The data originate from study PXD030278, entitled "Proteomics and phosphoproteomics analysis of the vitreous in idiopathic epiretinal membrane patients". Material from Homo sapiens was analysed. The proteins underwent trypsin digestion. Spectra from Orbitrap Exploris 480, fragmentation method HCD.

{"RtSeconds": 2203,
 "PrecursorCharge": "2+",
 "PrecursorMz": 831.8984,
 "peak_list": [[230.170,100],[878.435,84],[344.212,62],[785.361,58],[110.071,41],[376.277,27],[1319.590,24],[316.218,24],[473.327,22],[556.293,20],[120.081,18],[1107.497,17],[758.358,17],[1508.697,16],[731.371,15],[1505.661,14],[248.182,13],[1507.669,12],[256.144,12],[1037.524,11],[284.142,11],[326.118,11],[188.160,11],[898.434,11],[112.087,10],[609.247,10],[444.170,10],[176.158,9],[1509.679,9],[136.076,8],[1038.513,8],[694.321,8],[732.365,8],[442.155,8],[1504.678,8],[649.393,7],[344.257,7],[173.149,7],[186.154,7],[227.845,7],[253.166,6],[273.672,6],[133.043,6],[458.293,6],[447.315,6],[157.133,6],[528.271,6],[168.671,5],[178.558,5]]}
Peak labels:
230.170 → intact tag
878.435 → y6
344.212 → b1
785.361 → b5
1319.590 → y10
316.218 → a1
556.293 → b3
120.081 → Imm-F
1107.497 → y8
1037.524 → b7-NH3
326.118 → y2
898.434 → b6
112.087 → Imm-R-NH3
609.247 → y4
444.170 → internal PWC[+57.0215]
442.155 → internal PDND
133.043 → Imm-C(cam)
Peptide: [+229.1629]-NPDNDIRPWC[+57.0215]F
Confidence: 99%
Calculated mass: 1661.7823 Da
Error: -0.0 ppm
Cleavages seen: 6 of 10
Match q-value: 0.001
Protein: Coagulation factor XII (F12, P00748)
Protein's organism: Homo sapiens
Observed mass: 1661.782 Da